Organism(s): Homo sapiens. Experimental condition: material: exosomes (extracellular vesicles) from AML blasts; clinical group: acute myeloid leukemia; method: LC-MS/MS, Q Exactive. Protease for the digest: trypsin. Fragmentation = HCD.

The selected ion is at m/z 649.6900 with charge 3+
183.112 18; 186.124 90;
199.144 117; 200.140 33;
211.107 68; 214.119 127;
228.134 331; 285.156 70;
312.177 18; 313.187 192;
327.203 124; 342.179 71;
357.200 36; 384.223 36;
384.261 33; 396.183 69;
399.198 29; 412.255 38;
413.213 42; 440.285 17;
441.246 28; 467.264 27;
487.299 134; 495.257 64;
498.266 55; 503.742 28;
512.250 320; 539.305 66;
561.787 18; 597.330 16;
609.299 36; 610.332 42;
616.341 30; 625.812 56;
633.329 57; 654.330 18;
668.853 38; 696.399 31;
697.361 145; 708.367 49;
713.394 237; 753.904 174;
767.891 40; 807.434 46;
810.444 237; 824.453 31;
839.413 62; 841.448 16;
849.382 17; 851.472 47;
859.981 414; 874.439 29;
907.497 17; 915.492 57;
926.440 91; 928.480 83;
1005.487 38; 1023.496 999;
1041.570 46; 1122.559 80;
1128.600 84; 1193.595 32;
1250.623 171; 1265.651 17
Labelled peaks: 487.299 -> y4, 616.341 -> y5 +E, 713.394 -> y6 +P, 357.200 -> y6++, 841.448 -> y7 +Q, 928.480 -> y8 +S, 1041.570 -> y9 +L, 1128.600 -> y10 +S, 1265.651 -> y11 +H, 633.329 -> y11++, 668.853 -> y12++ +A, 697.361 -> y13++ +G, 753.904 -> y14++ +L, 810.444 -> y15++ +L, 859.981 -> y16++ +V, 228.134 -> b2 +VQ, 327.203 -> b3 +V, 440.285 -> b4 +L, 851.472 -> y16-NH3++, 915.492 -> y17-NH3++, 211.107 -> b2-NH3, 200.140 -> a2, 313.187 -> int. PSK
Likeliest peptide: VQVLLGAHSLSQPEPSKR as its M+1 isotope
P(correct): 90%
Modifications: none; Explained intensity: 44%; Cleavages seen: 13 of 17; Protein's organism: Homo sapiens; Neutral mass: 1946.048 Da (M+1 peak); Residues the ladder does not order: V1-Q2, P15-R18